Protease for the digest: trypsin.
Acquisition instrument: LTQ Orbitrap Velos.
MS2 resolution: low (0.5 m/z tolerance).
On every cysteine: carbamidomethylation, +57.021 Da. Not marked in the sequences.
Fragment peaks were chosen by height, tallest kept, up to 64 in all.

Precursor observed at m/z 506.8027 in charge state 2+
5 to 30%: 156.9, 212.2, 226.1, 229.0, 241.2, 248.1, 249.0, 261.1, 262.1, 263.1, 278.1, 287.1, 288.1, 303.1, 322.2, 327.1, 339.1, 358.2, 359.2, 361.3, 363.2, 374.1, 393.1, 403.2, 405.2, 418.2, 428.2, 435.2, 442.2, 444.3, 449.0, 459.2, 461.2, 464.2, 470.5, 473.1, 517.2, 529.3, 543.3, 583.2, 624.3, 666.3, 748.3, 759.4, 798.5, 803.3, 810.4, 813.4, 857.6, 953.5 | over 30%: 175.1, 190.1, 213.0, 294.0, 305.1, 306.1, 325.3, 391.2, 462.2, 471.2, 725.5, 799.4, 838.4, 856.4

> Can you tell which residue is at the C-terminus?
R (arginine).

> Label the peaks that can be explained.
175.1 → y1
226.1 → a2
288.1 → y2
359.2 → y3
442.2 → a4
543.3 → y5
583.2 → b5
725.5 → b7
759.4 → y7
838.4 → b8
856.4 → y8
857.6 → y8 isotope

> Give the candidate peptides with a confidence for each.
{"RPSELAAIR": "98%"}

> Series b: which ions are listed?
b5, b7 and b8.